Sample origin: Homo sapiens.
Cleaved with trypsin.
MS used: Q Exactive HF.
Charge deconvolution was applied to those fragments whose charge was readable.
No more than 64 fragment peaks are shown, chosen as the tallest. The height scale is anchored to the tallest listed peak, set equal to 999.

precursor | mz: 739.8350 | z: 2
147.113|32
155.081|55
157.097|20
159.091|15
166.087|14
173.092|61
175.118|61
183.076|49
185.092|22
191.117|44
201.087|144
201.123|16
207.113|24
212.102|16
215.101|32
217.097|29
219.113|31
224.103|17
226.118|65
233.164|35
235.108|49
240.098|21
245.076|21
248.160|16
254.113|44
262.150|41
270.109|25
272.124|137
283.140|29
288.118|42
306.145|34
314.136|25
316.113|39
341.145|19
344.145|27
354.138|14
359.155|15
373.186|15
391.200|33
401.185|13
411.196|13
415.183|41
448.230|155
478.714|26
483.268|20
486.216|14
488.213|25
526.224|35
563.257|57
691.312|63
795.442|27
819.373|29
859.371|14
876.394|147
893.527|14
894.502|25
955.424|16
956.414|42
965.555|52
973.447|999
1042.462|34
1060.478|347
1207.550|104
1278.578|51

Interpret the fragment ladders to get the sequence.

The precursor ion (m/z 739.8350, charge 2+) has a neutral mass of 1477.655 Da.

With water plus a proton (19.018) as the starting point, the y ladder from the C-terminus reads:
y1 175.118: +156.100 = R
y2 262.150: +87.032 = S
y3 448.230: +186.080 = W
y4 563.257: +115.027 = D
y5 691.312: +128.055 = Q
y6 819.373: +128.061 = Q
y7 876.394: +57.021 = G
y8 973.447: +97.053 = P
y9 1060.478: +87.031 = S
y10 1207.550: +147.072 = F
y11 1278.578: +71.028 = A
What remains between the final y ion and the whole peptide (MH+)? 200.08 = tentatively A + E, order unknown

The b ions, taken from the N-terminus, build up from a proton (1.007):
b2 201.087: +200.080 = tentatively A + E, or C + P, order unknown
b3 272.124: +71.037 = A

That gives <200.080>AFSPGQQDWSR; these steps do not settle the rest.

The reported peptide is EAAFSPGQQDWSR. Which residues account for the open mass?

- EA: calculated 200.080, observed 200.080
The whole peptide comes to 1477.659 Da, against 1477.655 measured.

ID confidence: 99%
Peaks accounted for: internal-PG (155.081); internal-SP-CO (157.097); immonium W (159.091); a2 (173.092); y1 (175.118); b2-H2O (183.076); internal-SP (185.092); internal-AF-CO (191.117); b2 (201.087); internal-FS-CO (207.113); internal-FS-H2O (217.097); internal-AF (219.113); internal-FS (235.108); b3-H2O (254.113); y2 (262.150); b3 (272.124); internal-PGQ (283.140); internal-AFS (306.145); b4-H2O (401.185); internal-PGQQ (411.196); y3 (448.230); y8-NH3++ (478.714); b5-H2O (488.213); internal-PGQQD (526.224); y4 (563.257); y5 (691.312); y6 (819.373); y7-NH3 (859.371); y7 (876.394); y8-NH3 (956.414); y8 (973.447); y9-H2O (1042.462); y9 (1060.478); y10 (1207.550); y11 (1278.578)